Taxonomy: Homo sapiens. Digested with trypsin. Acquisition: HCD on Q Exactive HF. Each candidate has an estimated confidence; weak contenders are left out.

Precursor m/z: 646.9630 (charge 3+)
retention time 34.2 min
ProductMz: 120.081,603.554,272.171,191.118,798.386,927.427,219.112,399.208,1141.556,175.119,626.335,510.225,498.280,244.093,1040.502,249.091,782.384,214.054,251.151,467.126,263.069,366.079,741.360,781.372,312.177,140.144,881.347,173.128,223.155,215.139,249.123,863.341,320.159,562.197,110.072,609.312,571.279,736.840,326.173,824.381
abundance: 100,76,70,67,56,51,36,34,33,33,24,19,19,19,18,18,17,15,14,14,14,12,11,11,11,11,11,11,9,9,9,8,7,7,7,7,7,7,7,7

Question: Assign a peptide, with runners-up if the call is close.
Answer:
#1 AFTM(+15.99)DCITLEGDQVSHR, firm, 99%

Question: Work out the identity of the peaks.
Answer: imm(H) at 110.072, imm(F) at 120.081, y1 at 175.119, a2 at 191.118, int(IT) at 215.139, b2 at 219.112, int(DQ) at 244.093, int(TM(+15.99)) at 249.091, int(FT) at 249.123, int(M(+15.99)D) at 263.069, y2 at 312.177, b3 at 320.159, int(M(+15.99)DC) at 366.079, y3 at 399.208, int(TM(+15.99)DC) at 467.126, y4 at 498.280, y10^2+ at 571.279, y5-NH3 at 609.312, y5 at 626.335, y13^2+ at 736.840, y6 at 741.360, y7 at 798.386, b8-H2O at 881.347, y8 at 927.427, y9 at 1040.502, y10 at 1141.556

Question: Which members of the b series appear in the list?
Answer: b2 and b3.

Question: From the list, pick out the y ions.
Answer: y1, y2, y3, y4, y5, y6, y7, y8, y9, y10 and y13.

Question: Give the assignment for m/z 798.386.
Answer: m/z: 798.386 | Ion: y7 | Description: the last 7 residues (GDQVSHR), charge 1+